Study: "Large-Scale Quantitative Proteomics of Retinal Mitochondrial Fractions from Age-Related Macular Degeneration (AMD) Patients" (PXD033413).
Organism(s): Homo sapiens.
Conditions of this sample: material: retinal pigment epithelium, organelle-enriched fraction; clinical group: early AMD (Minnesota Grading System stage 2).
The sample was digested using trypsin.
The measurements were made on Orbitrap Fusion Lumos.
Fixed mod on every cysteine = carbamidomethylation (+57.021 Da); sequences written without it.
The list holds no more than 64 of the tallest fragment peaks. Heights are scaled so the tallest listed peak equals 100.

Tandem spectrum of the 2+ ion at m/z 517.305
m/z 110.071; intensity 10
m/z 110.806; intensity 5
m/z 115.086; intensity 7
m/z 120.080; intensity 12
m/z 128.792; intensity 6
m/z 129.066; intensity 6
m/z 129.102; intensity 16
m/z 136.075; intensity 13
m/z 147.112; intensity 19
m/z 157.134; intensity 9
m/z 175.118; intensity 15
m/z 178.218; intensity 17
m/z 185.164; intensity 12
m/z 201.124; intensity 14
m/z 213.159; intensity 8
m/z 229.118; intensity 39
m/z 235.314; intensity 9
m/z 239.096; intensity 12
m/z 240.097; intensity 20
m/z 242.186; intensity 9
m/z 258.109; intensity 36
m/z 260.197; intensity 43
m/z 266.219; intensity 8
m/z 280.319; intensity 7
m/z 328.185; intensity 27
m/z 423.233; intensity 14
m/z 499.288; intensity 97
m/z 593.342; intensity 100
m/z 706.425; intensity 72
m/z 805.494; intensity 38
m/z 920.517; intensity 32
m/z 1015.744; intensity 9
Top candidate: IDVIGLTFR
Assignment confidence: 0.85
Also possible: LDVLGLTFR (prob. 0.15)
PTMs: none
Chemical formula: C48H80N12O13
Matched intensity: 52%
Observed mass: 1032.595 Da
Stretches of unproven order: G5-L6, T7-F8
Peak assignments for the first candidate:
m/z 120.080: imm(F)
m/z 175.118: y1
m/z 185.164: int VI-CO
m/z 201.124: a2
m/z 213.159: int VI
m/z 229.118: b2
m/z 328.185: b3
m/z 423.233: y3
m/z 593.342: y5
m/z 706.425: y6
m/z 805.494: y7
m/z 920.517: y8